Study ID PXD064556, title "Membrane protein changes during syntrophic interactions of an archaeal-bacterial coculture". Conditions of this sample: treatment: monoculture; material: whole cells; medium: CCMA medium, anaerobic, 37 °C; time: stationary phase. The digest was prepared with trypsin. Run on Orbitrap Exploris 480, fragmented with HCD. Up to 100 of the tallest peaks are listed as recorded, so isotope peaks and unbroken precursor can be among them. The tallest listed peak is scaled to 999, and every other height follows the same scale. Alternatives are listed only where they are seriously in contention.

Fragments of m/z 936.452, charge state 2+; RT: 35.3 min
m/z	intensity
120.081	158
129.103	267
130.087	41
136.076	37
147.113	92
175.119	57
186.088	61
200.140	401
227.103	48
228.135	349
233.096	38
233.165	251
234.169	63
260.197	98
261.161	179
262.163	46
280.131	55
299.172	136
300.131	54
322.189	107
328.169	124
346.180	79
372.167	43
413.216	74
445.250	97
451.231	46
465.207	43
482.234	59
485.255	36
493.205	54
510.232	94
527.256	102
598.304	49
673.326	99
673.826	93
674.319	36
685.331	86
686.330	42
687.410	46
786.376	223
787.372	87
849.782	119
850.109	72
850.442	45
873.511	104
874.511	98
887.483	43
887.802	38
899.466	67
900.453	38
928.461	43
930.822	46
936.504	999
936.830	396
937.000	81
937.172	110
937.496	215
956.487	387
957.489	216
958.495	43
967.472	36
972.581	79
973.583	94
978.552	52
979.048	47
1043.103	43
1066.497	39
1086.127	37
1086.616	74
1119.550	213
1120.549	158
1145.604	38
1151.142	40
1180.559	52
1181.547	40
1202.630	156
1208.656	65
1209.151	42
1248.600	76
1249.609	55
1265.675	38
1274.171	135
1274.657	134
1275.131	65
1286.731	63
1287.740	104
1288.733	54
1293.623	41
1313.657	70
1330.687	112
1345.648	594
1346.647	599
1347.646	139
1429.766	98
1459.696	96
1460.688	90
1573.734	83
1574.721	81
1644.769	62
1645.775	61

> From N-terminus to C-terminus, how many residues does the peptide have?
The peptide has 16 residues.

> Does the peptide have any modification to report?
No modification to report.

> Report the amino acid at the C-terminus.
Arginine (R)

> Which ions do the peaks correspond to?
175.119,y(1)
322.189,y(2)
451.231,y(3)
598.304,y(4)
685.331,y(5)
786.376,y(6)
899.466,y(7)
956.487,y(8)
1119.550,y(9)
1248.600,y(10)
1345.648,y(11)
673.326,y(11)²⁺
1459.696,y(12)
1573.734,y(13)
1644.769,y(14)
228.135,b(2)
299.172,b(3)
413.216,b(4)
527.256,b(5)
510.232,b(5)-NH3
200.140,a(2)
186.088,internal AN
227.103,internal PE
300.131,internal ANN
120.081,Imm-F
136.076,Imm-Y
673.826,y(11)²⁺ isotope
686.330,y(5) isotope
787.372,y(6) isotope
957.489,y(8) isotope
958.495,y(8) 2nd isotope
1120.549,y(9) isotope
1249.609,y(10) isotope
1346.647,y(11) isotope
1347.646,y(11) 2nd isotope
1460.688,y(12) isotope
1645.775,y(14) isotope

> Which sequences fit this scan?
NIANNPEYGITSFEFR
P(correct): 99%
Probable second peptide in the scan: FLMDESKDVNINIGEKVSVLNAEIK (3+), giving y(1) 147.113, y(2) 260.197, b(2) 261.161, y(6) 687.410, y(8) 873.511, y(9) 972.581, y(12) 1286.731